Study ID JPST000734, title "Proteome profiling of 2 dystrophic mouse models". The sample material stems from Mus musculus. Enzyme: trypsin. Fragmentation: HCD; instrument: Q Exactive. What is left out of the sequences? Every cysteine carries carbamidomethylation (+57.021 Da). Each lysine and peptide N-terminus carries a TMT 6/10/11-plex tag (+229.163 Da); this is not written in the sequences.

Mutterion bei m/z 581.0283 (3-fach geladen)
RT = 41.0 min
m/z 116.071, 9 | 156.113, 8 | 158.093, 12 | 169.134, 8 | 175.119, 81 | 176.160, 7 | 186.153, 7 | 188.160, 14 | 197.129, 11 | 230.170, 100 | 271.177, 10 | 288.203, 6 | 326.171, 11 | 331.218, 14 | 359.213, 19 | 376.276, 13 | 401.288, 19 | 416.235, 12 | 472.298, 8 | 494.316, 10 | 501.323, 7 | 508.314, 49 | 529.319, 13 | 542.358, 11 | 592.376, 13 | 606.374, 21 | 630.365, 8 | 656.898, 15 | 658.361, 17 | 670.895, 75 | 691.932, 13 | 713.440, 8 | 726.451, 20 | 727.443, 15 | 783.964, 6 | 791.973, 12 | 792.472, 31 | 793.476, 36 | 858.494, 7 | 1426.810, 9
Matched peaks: y1-NH3 (158.093), internal PV-CO (169.134), y1 (175.119), internal PV (197.129), tag ion (230.170), y2-NH3 (271.177), y2 (288.203), internal PVE (326.171), a1 (331.218), b1 (359.213), y3 (401.288), b2 (416.235), a3 (501.323), b5(2+) (508.314), b3 (529.319), y7(2+) (542.358), b7(2+) (606.374), a4 (630.365), b4 (658.361), b8(2+) (670.895), y10(2+) (691.932), y6 (726.451), b9(2+) (727.443)
Peptide candidates:
#1 EGLEKPVEIIR 99%
Chemical formula: C73[13C]8H139N17[15N]2O22; Mass error: +4.6 ppm; Explained intensity: 72%; Bond coverage: 9 of 10; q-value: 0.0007; Protein's organism: Mus musculus